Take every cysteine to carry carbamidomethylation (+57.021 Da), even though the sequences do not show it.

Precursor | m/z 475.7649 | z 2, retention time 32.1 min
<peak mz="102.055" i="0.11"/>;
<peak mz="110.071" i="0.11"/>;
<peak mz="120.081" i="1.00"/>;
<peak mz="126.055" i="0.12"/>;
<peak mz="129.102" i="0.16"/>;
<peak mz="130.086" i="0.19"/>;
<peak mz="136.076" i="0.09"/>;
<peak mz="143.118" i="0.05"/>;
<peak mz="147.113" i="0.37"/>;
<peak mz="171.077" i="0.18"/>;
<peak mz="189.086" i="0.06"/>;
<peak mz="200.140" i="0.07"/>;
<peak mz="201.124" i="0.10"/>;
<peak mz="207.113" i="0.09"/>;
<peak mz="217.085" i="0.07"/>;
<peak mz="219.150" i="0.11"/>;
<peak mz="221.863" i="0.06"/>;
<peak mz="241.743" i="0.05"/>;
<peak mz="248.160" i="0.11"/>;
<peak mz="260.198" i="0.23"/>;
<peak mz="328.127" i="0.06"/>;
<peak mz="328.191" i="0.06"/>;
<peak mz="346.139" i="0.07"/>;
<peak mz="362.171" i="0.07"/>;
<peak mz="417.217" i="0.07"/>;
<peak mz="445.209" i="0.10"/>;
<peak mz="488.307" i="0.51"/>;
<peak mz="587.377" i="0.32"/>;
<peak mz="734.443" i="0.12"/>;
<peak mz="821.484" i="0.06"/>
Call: ESFVDIIK
Reliability: high
PTMs: none
Formula: C44H71N9O14
Calculated monoisotopic mass: 949.5120 Da
Mass error: +3.4 ppm
Intensity explained: 72%
Backbone bonds with an ion: 6 of 7
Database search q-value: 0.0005
Observed mass: 949.515 Da
Order taken from the database: D5-I6
Peak identities:
- F immonium, 120.081
- y4, 488.307
- y1, 147.113
- y5, 587.377
- y2, 260.198
- y1-NH3, 130.086
- y1-H2O, 129.102
- y6, 734.443
- a1, 102.055
- b4-H2O, 445.209
- b3-H2O, 346.139
- internal-FVD, 362.171
- b2, 217.085
- a2, 189.086
- y7, 821.484

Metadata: Recorded for this sample: organism: Plasmodium falciparum; strain: NF54; extract: streptavidin pull-down of biotinylated proteins; method: nanoLC-MS/MS Orbitrap Exploris 480 DDA positive mode. The sample was digested using trypsin. Precursors were fragmented using HCD.